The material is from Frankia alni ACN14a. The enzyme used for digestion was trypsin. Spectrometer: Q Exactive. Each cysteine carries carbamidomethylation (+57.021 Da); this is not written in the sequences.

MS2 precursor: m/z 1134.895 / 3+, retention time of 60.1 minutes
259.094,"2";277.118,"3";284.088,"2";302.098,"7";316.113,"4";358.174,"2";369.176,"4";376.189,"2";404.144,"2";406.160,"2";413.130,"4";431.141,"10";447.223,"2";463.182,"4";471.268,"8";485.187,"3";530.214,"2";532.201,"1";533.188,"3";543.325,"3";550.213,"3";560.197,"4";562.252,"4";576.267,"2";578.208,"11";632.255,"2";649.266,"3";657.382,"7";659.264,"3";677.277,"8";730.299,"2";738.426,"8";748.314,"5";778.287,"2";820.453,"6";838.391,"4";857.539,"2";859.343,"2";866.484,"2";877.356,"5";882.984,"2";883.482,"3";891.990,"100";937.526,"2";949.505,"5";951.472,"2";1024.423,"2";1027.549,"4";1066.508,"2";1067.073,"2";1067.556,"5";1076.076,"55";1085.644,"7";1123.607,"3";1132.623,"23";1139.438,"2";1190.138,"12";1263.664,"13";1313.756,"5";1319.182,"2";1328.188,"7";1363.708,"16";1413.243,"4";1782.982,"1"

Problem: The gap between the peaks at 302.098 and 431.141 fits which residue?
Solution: The gap amounts to 129.043; the matching residue is glutamate (E) at residue mass 129.043.

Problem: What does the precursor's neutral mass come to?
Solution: Evaluating 3 × (m/z − 1.00728) gives 3401.663 Da.

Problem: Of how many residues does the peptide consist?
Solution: It contains 31 residues.

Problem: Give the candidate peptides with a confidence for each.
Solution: {"DGEEFVAEFDLPGVDPASVDLDVERNVLTVR": 0.99}

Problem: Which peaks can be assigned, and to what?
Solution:
259.09	internal-EE
277.12	internal-EF
284.09	b3-H2O+
302.10	b3+
316.11	internal-GEE
358.17	internal-EFV-H2O
369.18	internal-PGVD
376.19	internal-EFV
406.16	internal-EEF
413.13	b4-H2O+
431.14	b4+
447.22	internal-EFVA
463.18	internal-GEEF
543.33	y9++
550.21	a5+
560.20	b5-H2O+
578.21	b5+
657.38	y11++
659.26	b6-H2O+
677.28	b6+
730.30	b7-H2O+
748.31	b7+
857.54	y7+
859.34	b8-H2O+
877.36	b8+
882.98	y16-H2O++
883.48	y16-NH3++
891.99	y16++
949.51	y17++
1024.42	b9+
1027.55	y19++
1067.07	y20-H2O++
1067.56	y20-NH3++
1076.08	y20++
1085.64	y9+
1123.61	y21-H2O++
1132.62	y21++
1190.14	y22++
1263.66	y23++
1313.76	y11+
1319.18	y24-H2O++
1328.19	y24++
1363.71	y25++
1413.24	y26++
1782.98	y16+

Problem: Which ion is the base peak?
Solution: The ion y16++ accounts for m/z 891.990: the last 16 residues (PASVDLDVERNVLTVR), charge 2+.